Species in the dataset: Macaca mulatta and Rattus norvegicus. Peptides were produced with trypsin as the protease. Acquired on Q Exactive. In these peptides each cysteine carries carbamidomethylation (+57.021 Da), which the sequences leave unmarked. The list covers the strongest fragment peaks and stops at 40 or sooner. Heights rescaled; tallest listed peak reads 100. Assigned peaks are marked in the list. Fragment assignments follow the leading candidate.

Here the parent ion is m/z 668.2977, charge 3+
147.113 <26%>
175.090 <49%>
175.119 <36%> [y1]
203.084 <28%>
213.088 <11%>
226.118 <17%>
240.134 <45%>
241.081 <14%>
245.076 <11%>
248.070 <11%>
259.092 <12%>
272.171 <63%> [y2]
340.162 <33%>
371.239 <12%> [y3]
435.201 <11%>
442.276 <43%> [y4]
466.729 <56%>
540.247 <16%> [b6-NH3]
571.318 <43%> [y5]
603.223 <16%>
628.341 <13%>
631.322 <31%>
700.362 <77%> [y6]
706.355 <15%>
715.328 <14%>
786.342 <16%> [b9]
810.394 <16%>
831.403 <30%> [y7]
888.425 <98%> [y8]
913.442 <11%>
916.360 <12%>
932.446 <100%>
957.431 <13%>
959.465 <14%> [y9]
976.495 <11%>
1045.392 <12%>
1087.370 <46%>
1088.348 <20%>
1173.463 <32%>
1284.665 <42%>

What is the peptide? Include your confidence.
KANGGEGGDEEAGMEEAVPR
Confidence: 99%
Other possibilities: none close

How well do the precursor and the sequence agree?
Taking 668.2972 as the calculated m/z, the error equals +0.7 ppm.

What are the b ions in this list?
b9.

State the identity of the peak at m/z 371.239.
That peak, m/z 371.239, is y3: the last 3 residues (VPR), charge 1+.